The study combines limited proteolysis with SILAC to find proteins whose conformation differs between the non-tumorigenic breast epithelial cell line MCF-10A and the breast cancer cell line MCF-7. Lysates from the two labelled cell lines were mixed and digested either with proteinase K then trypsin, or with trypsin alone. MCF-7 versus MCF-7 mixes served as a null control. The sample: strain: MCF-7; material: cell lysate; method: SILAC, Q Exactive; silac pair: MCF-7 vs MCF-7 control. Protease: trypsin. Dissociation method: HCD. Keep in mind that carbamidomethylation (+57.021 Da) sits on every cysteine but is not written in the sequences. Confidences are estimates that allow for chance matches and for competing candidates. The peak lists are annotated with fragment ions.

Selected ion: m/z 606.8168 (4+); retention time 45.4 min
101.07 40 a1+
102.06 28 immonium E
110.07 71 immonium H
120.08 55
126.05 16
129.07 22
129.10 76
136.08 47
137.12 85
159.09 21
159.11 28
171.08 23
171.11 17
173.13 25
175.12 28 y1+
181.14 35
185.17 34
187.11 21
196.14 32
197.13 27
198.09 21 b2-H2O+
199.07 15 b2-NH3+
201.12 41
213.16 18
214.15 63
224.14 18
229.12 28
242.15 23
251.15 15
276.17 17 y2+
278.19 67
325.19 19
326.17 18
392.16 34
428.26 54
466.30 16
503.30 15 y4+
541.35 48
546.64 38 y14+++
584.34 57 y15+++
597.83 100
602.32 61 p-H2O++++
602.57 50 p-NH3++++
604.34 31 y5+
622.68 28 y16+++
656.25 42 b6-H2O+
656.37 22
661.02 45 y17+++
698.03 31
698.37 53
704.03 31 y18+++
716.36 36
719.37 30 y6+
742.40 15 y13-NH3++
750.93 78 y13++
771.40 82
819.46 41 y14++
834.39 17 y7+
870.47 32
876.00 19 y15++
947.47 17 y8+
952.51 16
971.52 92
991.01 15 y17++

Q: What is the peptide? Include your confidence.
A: QSVEN(+0.98)DIHGLRKVIDDTNITR, probability 0.85 / Q(+0.98)SVENDIHGLRKVIDDTNITR, probability 0.10

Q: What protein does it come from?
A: Keratin, type I cytoskeletal 18 (KRT18, P05783), residues 176 to 196.

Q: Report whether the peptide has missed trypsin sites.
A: The number of missed sites is 2: after R11 and K12.

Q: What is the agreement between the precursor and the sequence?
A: The error is -1.0 ppm, given a calculated m/z of 606.8174.

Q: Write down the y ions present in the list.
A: y1, y2, y4, y5, y6, y7, y8, y13, y14, y15, y16, y17 and y18.